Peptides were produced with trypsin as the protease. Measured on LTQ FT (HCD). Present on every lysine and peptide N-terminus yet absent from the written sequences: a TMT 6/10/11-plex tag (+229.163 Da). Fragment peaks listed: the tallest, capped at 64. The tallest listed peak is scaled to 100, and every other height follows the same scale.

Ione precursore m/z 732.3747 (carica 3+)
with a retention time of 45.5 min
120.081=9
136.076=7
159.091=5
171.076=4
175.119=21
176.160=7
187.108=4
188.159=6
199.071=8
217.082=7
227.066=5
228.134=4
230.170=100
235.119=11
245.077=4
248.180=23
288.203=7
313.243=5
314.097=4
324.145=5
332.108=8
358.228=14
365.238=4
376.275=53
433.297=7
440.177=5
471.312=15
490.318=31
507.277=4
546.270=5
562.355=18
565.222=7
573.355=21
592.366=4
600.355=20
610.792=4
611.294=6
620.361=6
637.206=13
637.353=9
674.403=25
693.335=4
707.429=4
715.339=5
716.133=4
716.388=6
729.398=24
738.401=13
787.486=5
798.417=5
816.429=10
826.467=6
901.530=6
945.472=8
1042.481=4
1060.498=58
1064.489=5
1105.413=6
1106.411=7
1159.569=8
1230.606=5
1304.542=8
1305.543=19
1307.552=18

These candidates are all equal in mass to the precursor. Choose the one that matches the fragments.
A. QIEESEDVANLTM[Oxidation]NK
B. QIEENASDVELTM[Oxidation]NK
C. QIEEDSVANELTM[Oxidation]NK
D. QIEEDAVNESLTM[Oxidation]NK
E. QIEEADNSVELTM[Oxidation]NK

QIEESEDVANLTM[Oxidation]NK, option A. Matched b and y fragment ions: 13 for A, 8 for B, 8 for C, 8 for D and 8 for E.

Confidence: good, 90%
Identified fragments: cleaved tag 230.170, int(SED-H2O) 314.097, int(SED) 332.108, b_1 358.228, y_1 376.275, b_2 471.312, y_2 490.318, y_3-CH4SO 573.355, b_3 600.355, y_3 637.353, y_4-CH4SO 674.403, b_4 729.398, y_4 738.401, y_5-CH4SO 787.486, b_5-H2O 798.417, b_5 816.429, y_6-CH4SO 901.530, b_6 945.472, b_7-H2O 1042.481, b_7 1060.498, b_8 1159.569, b_9 1230.606